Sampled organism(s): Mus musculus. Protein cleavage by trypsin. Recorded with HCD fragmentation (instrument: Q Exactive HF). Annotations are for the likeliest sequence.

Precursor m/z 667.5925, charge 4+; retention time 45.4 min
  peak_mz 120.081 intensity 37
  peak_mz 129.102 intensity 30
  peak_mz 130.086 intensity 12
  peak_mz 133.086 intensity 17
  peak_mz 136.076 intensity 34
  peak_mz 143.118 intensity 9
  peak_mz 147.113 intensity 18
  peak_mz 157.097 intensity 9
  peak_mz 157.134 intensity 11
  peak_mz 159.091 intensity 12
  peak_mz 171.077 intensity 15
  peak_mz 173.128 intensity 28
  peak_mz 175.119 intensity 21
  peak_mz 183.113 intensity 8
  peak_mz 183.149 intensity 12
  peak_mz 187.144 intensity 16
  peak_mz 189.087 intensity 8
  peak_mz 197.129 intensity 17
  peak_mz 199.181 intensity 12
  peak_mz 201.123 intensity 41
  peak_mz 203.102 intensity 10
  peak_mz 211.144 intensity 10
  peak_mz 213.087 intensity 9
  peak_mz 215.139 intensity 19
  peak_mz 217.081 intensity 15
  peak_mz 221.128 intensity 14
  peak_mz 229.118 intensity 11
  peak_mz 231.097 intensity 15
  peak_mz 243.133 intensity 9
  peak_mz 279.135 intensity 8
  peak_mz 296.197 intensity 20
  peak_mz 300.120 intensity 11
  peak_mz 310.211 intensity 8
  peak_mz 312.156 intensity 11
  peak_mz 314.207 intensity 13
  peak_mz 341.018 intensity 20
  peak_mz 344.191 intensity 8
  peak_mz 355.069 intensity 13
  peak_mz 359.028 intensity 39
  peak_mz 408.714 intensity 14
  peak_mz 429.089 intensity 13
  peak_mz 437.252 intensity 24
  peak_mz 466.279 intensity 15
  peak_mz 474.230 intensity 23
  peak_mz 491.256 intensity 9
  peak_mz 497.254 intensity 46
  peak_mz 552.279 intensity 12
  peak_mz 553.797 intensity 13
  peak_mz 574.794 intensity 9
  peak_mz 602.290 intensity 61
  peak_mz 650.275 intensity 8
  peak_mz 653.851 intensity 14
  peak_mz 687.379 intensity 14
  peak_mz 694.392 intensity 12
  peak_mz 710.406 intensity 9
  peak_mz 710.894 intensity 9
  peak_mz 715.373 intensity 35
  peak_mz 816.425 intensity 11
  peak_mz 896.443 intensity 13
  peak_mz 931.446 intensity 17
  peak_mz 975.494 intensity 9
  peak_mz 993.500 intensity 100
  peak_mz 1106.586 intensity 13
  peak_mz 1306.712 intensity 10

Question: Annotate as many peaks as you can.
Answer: [(147.113, "y1+ +K"), (466.279, "y3+ +RY"), (694.392, "y5+ +ID"), (896.443, "y7+ +SD"), (993.500, "y8+ +P"), (497.254, "y8++"), (1106.586, "y9+ +L"), (553.797, "y9++"), (1306.712, "y11+ +SL"), (653.851, "y11++"), (474.230, "b4+"), (602.290, "b5+ +Q"), (715.373, "b6+ +L"), (816.425, "b7+ +T"), (408.714, "b7++"), (931.446, "b8+ +D"), (129.102, "y1-H2O+"), (130.086, "y1-NH3+"), (975.494, "y8-H2O+"), (687.379, "a6+"), (171.077, "ST-H2O internal"), (173.128, "IS-CO internal"), (183.113, "IS-H2O internal"), (183.149, "LP-CO internal"), (187.144, "LT-CO internal"), (189.087, "ST internal"), (197.129, "LT-H2O internal"), (201.123, "IS internal"), (203.102, "TE-CO internal"), (211.144, "LP internal"), (213.087, "TE-H2O internal"), (215.139, "LT internal"), (217.081, "TD internal"), (229.118, "DI internal"), (231.097, "TE internal"), (243.133, "EI internal"), (296.197, "ISL-H2O internal"), (300.120, "PSD internal"), (314.207, "ISL internal"), (136.076, "immonium Y")]

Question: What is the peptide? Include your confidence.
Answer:
  SRTEQLTDSTEISLLPSDIDRYK (secure)

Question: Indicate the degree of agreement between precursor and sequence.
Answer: Theoretical m/z 667.5923; mass error +0.4 ppm.

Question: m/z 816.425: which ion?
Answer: What appears at m/z 816.425 is b7+, namely the first 7 residues (SRTEQLT), charge 1+.

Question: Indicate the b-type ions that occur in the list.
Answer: b4, b5, b6, b7 and b8.

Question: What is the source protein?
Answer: Glycerol-3-phosphate dehydrogenase, mitochondrial (Gpd2, Q64521), residues 607 to 629.